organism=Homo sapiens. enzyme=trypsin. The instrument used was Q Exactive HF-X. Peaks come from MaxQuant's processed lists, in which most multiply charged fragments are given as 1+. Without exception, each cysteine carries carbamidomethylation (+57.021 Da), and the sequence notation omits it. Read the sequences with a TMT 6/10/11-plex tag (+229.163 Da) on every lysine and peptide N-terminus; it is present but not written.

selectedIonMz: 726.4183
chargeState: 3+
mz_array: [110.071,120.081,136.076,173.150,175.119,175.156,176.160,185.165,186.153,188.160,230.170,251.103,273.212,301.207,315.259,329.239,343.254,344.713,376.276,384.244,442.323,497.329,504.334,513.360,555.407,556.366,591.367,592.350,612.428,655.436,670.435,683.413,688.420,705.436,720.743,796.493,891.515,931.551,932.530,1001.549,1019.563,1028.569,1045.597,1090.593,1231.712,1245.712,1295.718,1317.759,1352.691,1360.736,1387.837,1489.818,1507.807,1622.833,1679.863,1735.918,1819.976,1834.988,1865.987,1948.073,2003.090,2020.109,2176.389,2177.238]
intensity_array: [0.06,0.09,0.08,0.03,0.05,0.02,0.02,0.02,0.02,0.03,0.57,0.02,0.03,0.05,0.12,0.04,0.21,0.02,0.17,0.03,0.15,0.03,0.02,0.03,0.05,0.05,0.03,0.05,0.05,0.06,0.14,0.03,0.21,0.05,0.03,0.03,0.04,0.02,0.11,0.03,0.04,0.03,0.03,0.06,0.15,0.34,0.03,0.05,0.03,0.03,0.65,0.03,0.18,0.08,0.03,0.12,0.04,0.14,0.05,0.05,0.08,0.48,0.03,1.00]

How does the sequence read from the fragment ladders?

A neutral mass of 2176.233 Da follows from the precursor at m/z 726.4183 with charge 3+.

y fragments, read from the C-terminus, starting with one water and one proton (19.018):
y1 376.276: +357.258 = K(+229.16)
y2 504.334: +128.058 = Q
y3 591.367: +87.033 = S
y4 688.420: +97.053 = P
y6 931.551: +243.131 = perhaps R + S (order unknown)
y7 1045.597: +114.046 = N
y9 1245.712: +200.115 = perhaps L/I + S, or T + V (order unknown)
y10 1360.736: +115.024 = D
y11 1507.807: +147.071 = F
y12 1622.833: +115.026 = D
y13 1735.918: +113.085 = L/I
y14 1834.988: +99.070 = V
Step from the final y ion to the whole peptide (MH+): 342.25 = L/I with the terminal +229.16

b fragments, read from the N-terminus, starting with one proton (1.007):
b1 343.254: +342.247 = L/I with the terminal +229.16
b2 442.323: +99.069 = V
b3 555.407: +113.084 = L/I
b4 670.435: +115.028 = D
b6 932.530: +262.095 = perhaps D + F, or M + M (order unknown)
b7 1019.563: +87.033 = S
b? 1489.818: +470.255 = a gap, left open

From b 1019.563, y 1045.597 and the neutral mass: 113.09 = L/I

Sequence with mass gaps: LVLDFDSLN{243.131}PSQK. L stands for leucine or isoleucine, which have the same mass.

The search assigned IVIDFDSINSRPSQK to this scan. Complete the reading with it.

- SR: calculated 243.133, observed 243.131
Total: 2176.226 Da calculated, 2176.233 Da from the precursor.

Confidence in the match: secure, 99%
Fragment ions:
ion	m/z
F immonium	120.081
tag ion	230.170
a(1)	315.259
b(1)	343.254
y(4)++	344.713
y(1)	376.276
b(2)	442.323
y(2)	504.334
b(3)	555.407
y(3)	591.367
b(4)	670.435
y(4)	688.420
prec-NH3+++	720.743
y(6)	931.551
b(6)	932.530
b(7)-H2O	1001.549
b(7)	1019.563
y(7)-NH3	1028.569
y(7)	1045.597
y(9)	1245.712
y(10)	1360.736
b(11)	1489.818
y(11)	1507.807
y(12)	1622.833
y(13)	1735.918
y(14)	1834.988
prec	2177.238